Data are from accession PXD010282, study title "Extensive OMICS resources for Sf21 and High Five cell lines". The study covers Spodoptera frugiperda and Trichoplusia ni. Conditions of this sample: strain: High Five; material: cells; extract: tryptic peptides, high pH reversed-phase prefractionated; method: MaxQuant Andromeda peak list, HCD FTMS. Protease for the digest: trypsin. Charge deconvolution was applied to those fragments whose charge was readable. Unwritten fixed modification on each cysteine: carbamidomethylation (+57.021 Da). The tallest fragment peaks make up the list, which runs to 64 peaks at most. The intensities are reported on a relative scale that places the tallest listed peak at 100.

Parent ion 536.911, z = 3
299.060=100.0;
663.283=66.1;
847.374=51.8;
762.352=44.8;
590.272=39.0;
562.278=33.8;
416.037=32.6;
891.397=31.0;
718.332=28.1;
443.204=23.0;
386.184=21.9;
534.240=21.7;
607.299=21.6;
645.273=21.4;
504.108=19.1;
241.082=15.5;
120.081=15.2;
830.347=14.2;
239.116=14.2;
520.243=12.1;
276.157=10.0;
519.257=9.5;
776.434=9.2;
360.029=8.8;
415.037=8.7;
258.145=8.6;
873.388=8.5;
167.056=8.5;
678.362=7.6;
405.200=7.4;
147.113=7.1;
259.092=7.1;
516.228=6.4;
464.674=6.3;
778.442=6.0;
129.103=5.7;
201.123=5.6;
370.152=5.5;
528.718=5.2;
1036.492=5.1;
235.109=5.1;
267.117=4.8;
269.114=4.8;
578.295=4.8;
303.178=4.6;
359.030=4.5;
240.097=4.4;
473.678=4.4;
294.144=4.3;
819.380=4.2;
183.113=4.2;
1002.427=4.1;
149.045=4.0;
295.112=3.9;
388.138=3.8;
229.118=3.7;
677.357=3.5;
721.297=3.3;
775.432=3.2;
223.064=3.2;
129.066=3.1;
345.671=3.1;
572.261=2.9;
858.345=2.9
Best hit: THFGFQEVEEEEK - almost certain
PTMs: none
Formula: C71H101N17O26
Theoretical neutral mass: 1607.7104 Da
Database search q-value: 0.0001
From protein: 2-methoxy-6-polyprenyl-1,4-benzoquinol methylase, mitochondrial (LOC113495588, A0A7E5VPU2)
Taxon: Trichoplusia ni
Precursor neutral mass: 1607.711 Da
Interpreted peaks: y5+ 663.283; b7+ 847.374; y6+ 762.352; b5+ 590.272; a5+ 562.278; y7+ 891.397; b6+ 718.332; b4+ 443.204; b3+ 386.184; y4+ 534.240; y5-H2O+ 645.273; EE-H2O internal 241.082; F immonium 120.081; b7-NH3+ 830.347; b2+ 239.116; y2+ 276.157; y2-H2O+ 258.145; y7-H2O+ 873.388; y3+ 405.200; y1+ 147.113; EE internal 259.092; y4-H2O+ 516.228; y1-H2O+ 129.103; EV-CO internal 201.123; a7+ 819.380; y8-NH3+ 1002.427; EEE internal 388.138; EV internal 229.118; b5-H2O+ 572.261